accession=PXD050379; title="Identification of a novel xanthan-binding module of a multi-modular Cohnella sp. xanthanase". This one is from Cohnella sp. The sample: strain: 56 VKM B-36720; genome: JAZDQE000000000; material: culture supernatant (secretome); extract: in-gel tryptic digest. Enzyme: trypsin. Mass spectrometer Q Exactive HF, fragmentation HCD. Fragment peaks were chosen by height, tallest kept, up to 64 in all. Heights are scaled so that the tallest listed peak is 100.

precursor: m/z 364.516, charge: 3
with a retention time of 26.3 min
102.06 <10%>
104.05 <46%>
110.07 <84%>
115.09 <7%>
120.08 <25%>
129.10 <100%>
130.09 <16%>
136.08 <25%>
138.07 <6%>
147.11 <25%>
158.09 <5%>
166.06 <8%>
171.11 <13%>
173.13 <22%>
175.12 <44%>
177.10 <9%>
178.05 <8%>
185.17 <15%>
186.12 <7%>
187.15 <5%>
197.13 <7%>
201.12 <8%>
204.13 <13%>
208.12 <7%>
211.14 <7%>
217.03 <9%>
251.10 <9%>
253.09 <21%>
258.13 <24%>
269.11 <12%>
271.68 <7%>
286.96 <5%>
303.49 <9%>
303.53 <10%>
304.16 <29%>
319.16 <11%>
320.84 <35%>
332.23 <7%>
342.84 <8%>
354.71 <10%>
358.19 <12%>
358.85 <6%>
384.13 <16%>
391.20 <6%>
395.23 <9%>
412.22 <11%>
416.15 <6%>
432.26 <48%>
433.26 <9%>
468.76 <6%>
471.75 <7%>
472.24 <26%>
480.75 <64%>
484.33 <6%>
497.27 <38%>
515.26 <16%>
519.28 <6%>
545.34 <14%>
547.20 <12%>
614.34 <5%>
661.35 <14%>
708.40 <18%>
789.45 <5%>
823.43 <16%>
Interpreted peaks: 175.12 -> y1, 304.16 -> y2, 432.26 -> y3, 545.34 -> y4, 708.40 -> y5, 354.71 -> y5(2+), 823.43 -> y6, 412.22 -> y6(2+), 480.75 -> y7(2+), 320.84 -> y7(3+), 269.11 -> b2, 384.13 -> b3, 547.20 -> b4, 158.09 -> y1-NH3, 208.12 -> y3-NH3(2+), 471.75 -> y7-H2O(2+), 253.09 -> internal-HD, 102.06 -> immonium E, 104.05 -> immonium M, 110.07 -> immonium H, 136.08 -> immonium Y
Candidate sequences:
1. MHDYIKER [confident]
PTMs: none; Elemental formula: C47H74N14O14S; Matched intensity: 48%; Cleavages seen: 7 of 7; Measured neutral mass: 1090.526 Da; Order not fixed by the main ion series: none